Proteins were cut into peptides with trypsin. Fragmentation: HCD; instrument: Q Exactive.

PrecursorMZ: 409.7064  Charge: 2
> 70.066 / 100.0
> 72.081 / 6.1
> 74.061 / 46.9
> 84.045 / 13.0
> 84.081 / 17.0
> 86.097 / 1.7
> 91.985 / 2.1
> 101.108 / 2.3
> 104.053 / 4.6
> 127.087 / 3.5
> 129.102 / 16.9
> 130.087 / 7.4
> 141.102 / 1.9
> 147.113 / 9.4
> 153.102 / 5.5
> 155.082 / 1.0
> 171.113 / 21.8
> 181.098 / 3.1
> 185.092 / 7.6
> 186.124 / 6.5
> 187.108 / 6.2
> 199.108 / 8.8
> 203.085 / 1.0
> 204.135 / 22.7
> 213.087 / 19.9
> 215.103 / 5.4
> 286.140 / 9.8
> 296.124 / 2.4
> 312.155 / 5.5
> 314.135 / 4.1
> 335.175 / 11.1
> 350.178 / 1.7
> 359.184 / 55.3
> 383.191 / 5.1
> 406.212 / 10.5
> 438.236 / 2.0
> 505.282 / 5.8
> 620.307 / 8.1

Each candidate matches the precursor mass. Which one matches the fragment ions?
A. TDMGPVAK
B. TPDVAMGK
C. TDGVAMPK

(B)

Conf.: 90%
Marked peaks: {"70.066": "immonium P", "72.081": "immonium V", "74.061": "a1", "84.081": "immonium K-NH3", "101.108": "immonium K", "104.053": "immonium M", "129.102": "y1-H2O", "130.087": "y1-NH3", "147.113": "y1", "171.113": "a2", "181.098": "b2-H2O", "185.092": "PD-CO internal", "186.124": "y2-H2O", "187.108": "y2-NH3", "199.108": "b2", "203.085": "AM internal", "204.135": "y2", "213.087": "PD internal", "215.103": "DV internal", "286.140": "a3", "296.124": "b3-H2O", "312.155": "PDV internal", "314.135": "b3", "335.175": "y3", "350.178": "y7-H2O²⁺", "359.184": "y7²⁺", "383.191": "PDVA internal", "406.212": "y4", "505.282": "y5", "620.307": "y6"}